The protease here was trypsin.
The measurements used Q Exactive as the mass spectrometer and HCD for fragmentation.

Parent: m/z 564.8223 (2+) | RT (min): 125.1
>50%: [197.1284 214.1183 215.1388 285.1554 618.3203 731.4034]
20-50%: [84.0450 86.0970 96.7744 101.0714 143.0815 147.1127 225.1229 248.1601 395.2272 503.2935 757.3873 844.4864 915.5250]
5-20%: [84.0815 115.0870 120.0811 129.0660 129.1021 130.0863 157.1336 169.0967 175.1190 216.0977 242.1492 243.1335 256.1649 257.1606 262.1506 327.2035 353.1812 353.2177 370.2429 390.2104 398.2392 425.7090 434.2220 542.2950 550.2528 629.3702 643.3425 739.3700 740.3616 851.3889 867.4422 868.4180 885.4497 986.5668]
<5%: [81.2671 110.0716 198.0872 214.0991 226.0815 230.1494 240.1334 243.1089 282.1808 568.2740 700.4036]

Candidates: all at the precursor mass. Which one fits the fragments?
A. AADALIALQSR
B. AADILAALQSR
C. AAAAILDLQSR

Answer: C (AAAAILDLQSR). Matched b and y ions per candidate: 6 for A, 6 for B and 13 for C.

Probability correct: 99%
Assignments:
y6	731.40
b3	214.12
b4	285.16
y5	618.32
immonium L/I	86.10
b2	143.08
immonium Q	101.07
y7	844.49
y8	915.53
y4	503.29
immonium Q-NH3	84.05
a2	115.09
b5	398.24
a5	370.24
internal AAI	256.16
y9	986.57
y1	175.12
internal AAAI	327.20
a4	257.16
y2	262.15
internal QS	216.10
internal LQ	242.15
y3	390.21
internal QS-H2O	198.09
Probable co-eluting peptide: ELQNTFFTK/2 at m/z 564.29, with y1 147.11, b2 243.13, y2 248.16, y3 395.23, y4 542.30, y5 643.34, y6 757.39, y7 885.45